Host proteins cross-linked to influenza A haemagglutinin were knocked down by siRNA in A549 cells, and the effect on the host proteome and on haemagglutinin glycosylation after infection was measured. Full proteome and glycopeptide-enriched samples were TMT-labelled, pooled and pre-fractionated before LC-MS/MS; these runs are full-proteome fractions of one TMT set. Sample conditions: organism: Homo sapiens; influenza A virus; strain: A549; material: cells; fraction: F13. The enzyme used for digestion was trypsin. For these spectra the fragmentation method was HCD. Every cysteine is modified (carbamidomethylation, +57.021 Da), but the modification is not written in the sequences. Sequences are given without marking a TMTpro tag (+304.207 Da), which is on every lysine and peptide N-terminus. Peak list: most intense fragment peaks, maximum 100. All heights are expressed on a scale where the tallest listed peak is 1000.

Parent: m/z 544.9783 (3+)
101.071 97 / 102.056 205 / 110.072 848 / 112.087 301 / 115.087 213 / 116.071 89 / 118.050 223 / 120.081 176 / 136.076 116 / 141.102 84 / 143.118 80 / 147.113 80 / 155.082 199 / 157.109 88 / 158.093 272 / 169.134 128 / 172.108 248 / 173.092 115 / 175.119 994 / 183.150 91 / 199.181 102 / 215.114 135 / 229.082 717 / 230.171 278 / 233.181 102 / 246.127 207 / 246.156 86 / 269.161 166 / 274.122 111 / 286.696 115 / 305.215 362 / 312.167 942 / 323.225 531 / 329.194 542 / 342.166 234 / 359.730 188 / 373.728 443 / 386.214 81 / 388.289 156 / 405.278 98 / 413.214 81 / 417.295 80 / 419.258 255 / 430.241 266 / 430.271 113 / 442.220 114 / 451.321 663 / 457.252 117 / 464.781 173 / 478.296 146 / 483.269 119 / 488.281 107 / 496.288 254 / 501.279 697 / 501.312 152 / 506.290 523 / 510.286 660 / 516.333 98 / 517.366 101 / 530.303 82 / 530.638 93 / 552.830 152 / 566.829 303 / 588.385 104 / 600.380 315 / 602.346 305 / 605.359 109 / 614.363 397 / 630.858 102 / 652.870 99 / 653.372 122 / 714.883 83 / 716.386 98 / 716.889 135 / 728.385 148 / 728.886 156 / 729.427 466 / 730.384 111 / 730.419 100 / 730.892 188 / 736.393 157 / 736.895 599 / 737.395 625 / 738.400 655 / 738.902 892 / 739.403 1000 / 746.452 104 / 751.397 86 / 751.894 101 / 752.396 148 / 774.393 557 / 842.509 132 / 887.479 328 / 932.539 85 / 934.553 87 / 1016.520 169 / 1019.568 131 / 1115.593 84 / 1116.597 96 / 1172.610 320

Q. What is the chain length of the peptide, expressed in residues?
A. Number of residues: 12.

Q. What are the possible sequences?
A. RGVEICIATPGR - 99%

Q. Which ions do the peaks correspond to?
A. y1 (175.12), y3 (329.19), y4 (430.24), y5 (501.28), y6 (614.36), y7 (774.39), y8 (887.48), y9 (1016.52), y10 (1115.59), y11 (1172.61), b4 (746.45), b4++ (373.73), b5++ (430.27), b6 (1019.57), b6++ (510.29), b7++ (566.83), b8++ (602.35), b9++ (652.87), y1-H2O (157.11), y1-NH3 (158.09), y2-NH3 (215.11), y3-NH3 (312.17), y4-NH3 (413.21), y5-H2O (483.27), b2-NH3 (501.31), b3-NH3 (600.38), b4-NH3 (729.43), b5-NH3 (842.51), imm. E (102.06), imm. R-NH3 (112.09), cleaved tag (305.22), b9++ iso1 (653.37), y10 iso1 (1116.60)

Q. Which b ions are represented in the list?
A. b4, b5, b6, b7, b8 and b9.

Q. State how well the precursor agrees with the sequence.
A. The computed m/z is 544.9773; the error is therefore +1.8 ppm.

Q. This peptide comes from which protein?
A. Probable ATP-dependent RNA helicase DDX5 (DDX5, P17844, Homo sapiens), residues 216 to 227; number of other genes with the same peptide: 1.